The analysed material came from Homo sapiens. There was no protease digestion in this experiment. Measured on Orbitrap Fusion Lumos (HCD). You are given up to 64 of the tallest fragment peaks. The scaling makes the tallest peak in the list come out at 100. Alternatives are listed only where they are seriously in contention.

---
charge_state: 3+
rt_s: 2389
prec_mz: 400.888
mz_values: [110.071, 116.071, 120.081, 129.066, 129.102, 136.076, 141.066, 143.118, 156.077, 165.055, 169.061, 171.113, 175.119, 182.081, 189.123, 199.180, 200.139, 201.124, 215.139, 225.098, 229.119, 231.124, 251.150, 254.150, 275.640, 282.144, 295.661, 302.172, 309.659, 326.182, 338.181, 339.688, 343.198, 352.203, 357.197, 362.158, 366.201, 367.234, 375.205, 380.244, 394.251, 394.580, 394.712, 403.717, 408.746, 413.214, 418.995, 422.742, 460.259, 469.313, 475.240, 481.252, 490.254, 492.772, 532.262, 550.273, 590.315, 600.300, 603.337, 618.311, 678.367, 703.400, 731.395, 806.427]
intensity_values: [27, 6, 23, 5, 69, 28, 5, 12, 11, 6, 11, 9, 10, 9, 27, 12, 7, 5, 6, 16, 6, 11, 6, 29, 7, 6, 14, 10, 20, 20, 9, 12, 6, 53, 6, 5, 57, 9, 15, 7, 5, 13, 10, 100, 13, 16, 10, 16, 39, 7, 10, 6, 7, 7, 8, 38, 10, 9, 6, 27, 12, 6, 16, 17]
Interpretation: [-17.0265]-QGIIGAKHSHLG
Match confidence: 0.99
Lower-ranked matches: n/a
PTMs: cyclisation to pyroglutamate on the N-terminus
Elemental formula: C53H85N17O15
Share of listed intensity explained: 54%
Cleavages seen: 9 of 11
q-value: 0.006
From protein: Stomatin (STOM, P27105)
Location: 277-288
Species: Homo sapiens
Precursor neutral mass: 1199.642 Da
Peaks accounted for: [(189.123, "y2"), (326.182, "y3"), (413.214, "y4"), (550.273, "y5"), (275.640, "y5^2"), (678.367, "y6"), (339.688, "y6^2"), (375.205, "y7^2"), (806.427, "y8"), (403.717, "y8^2"), (460.259, "y9^2"), (169.061, "b2"), (282.144, "b3"), (171.113, "y2-H2O"), (532.262, "y5-H2O"), (731.395, "y7-H2O"), (366.201, "y7-H2O^2"), (394.712, "y8-H2O^2"), (141.066, "a2"), (254.150, "a3"), (129.066, "int. GA"), (200.139, "int. AK"), (225.098, "int. HS"), (251.150, "int. HL"), (338.181, "int. SHL"), (362.158, "int. HSH"), (475.240, "int. HSHL"), (490.254, "int. KHSH"), (110.071, "immonium H")]